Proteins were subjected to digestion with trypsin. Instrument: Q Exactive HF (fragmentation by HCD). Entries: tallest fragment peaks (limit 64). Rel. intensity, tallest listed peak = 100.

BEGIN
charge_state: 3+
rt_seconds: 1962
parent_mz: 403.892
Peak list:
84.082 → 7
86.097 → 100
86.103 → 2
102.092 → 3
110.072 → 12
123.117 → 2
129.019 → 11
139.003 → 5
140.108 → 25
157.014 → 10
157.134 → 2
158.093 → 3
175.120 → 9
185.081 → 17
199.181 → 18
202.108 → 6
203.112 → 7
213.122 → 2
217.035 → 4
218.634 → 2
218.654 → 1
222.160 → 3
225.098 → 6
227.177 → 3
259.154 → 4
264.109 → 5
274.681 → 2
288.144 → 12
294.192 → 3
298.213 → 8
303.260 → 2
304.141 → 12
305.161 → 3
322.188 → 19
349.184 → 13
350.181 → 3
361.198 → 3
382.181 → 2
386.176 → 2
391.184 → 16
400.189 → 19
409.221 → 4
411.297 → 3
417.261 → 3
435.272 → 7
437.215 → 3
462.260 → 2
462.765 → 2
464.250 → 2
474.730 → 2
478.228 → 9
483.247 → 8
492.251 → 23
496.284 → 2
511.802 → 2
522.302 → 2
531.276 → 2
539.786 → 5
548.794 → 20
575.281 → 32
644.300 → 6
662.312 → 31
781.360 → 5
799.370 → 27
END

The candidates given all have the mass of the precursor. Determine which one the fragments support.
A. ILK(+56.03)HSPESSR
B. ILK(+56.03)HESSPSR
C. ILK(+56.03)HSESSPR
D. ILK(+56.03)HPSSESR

A; ILK(+56.03)HSPESSR.

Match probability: 0.90
Ion assignments:
  86.10 imm L/I
  110.07 imm H
  158.09 y1-NH3
  175.12 y1
  199.18 a2
  225.10 internal-HS
  227.18 b2
  274.68 b4 2+
  288.14 y5 2+
  294.19 internal-K(+56.03)H-CO
  298.21 internal-LK(+56.03)
  322.19 internal-K(+56.03)H
  349.18 y3
  391.18 y7-H2O 2+
  400.19 y7 2+
  409.22 internal-K(+56.03)HS
  411.30 b3
  435.27 internal-LK(+56.03)H
  478.23 y4
  483.25 y8-H2O 2+
  492.25 y8 2+
  522.30 internal-LK(+56.03)HS
  539.79 y9-H2O 2+
  548.79 y9 2+
  575.28 y5
  644.30 y6-H2O
  662.31 y6
  781.36 y7-H2O
  799.37 y7